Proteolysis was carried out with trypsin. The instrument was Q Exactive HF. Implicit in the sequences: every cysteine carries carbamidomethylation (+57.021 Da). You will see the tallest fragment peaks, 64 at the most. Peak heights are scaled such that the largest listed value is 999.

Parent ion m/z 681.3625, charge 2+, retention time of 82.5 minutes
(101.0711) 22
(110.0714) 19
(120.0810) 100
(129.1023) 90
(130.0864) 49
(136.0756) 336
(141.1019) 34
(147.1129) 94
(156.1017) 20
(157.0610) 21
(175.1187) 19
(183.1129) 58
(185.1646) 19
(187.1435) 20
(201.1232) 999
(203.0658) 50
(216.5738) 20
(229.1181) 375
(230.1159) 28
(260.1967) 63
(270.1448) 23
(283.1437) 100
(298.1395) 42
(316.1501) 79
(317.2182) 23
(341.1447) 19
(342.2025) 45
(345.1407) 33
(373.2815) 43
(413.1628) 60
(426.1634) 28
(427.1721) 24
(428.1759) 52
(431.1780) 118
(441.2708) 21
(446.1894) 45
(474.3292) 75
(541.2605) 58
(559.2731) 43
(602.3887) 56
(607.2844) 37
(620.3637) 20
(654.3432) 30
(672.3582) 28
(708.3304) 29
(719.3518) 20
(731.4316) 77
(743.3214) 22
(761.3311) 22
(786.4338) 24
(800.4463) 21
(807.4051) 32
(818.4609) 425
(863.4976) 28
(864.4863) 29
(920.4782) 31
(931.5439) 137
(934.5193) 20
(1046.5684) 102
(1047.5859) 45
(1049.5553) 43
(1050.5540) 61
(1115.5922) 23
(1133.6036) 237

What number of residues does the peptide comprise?
Peptide length = 12 residues.

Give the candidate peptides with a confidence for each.
DLSDISEQTLLK (prob. 99%)

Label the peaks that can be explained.
imm(Q): 101.0711
y1-H2O: 129.1023
y1-NH3: 130.0864
y1: 147.1129
a2: 201.1232
SD internal: 203.0658
b2: 229.1181
y2: 260.1967
b3-H2O: 298.1395
b3: 316.1501
SEQ internal: 345.1407
y3: 373.2815
b4-H2O: 413.1628
b4: 431.1780
SEQT internal: 446.1894
y4: 474.3292
y5: 602.3887
precursor-H2O 2+: 672.3582
y6: 731.4316
y7-H2O: 800.4463
y7: 818.4609
y8: 931.5439
y9: 1046.5684
y10-H2O: 1115.5922
y10: 1133.6036